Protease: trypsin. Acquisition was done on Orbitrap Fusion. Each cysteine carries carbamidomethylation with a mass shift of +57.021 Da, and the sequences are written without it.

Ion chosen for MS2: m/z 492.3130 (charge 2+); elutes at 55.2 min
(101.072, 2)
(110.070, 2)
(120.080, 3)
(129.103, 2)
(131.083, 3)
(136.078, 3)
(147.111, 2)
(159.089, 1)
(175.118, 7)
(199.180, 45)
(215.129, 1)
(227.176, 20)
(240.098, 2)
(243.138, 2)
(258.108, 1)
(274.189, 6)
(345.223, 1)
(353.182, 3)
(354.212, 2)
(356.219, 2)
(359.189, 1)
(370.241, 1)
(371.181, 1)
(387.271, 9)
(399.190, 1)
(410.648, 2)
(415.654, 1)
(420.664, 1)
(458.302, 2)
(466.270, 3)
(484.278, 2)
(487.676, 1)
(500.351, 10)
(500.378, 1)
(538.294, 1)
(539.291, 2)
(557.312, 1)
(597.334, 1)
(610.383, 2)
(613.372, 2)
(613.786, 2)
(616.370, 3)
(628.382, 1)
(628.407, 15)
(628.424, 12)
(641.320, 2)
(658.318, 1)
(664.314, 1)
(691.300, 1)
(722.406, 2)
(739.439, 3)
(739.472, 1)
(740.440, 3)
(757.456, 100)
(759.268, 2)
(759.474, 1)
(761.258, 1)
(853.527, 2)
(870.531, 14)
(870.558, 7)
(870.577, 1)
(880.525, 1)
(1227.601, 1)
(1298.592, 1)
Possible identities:
1) LLEQLLVR [very high]
Modifications: none
Molecular formula: C45H82N12O12
Precursor error: -6.2 ppm
Share of listed intensity explained: 73%
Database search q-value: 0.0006
Fragment assignments:
* 101.072 = imm Q
* 175.118 = y1
* 199.180 = a2
* 227.176 = b2
* 240.098 = internal EQ-H2O
* 258.108 = internal EQ
* 274.189 = y2
* 356.219 = b3
* 370.241 = y3-NH3
* 387.271 = y3
* 466.270 = b4-H2O
* 484.278 = b4
* 500.351 = y4
* 628.407 = y5
* 739.439 = y6-H2O
* 740.440 = y6-NH3
* 757.456 = y6
* 853.527 = y7-NH3
* 870.531 = y7